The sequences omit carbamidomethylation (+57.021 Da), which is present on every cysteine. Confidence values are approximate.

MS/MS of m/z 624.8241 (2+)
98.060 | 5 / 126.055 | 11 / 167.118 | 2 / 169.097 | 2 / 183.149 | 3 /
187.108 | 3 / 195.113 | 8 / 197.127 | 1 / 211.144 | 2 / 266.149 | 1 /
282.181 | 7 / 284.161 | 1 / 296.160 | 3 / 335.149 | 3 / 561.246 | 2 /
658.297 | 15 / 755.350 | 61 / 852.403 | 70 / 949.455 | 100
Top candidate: VSLPPPPPECR
Est. probability: 0.99
PTMs: only the fixed ones
Molecular formula: C55H89N15O16S
Precursor mass error: +0.3 ppm
Bonds covered: 7 of 10
Measured neutral mass: 1247.634 Da
Order not fixed by the main ion series: V1-S2, P8-E9, C10-R11
Fragment ions: 167.118 (int. PP-CO) | 169.097 (b2-H2O) | 183.149 (int. LP-CO) | 187.108 (b2) | 195.113 (int. PP) | 211.144 (int. LP) | 282.181 (b3-H2O) | 335.149 (y2) | 561.246 (y4) | 658.297 (y5) | 755.350 (y6) | 852.403 (y7) | 949.455 (y8)

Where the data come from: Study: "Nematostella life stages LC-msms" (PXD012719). The origin of the sample is Nematostella vectensis. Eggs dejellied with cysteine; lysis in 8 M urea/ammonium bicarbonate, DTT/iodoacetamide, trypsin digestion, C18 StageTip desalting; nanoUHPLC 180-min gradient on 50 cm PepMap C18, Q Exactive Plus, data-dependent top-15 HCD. Digest: trypsin. Multiply charged fragments may be listed at their singly charged m/z, since the data were charge-deconvoluted.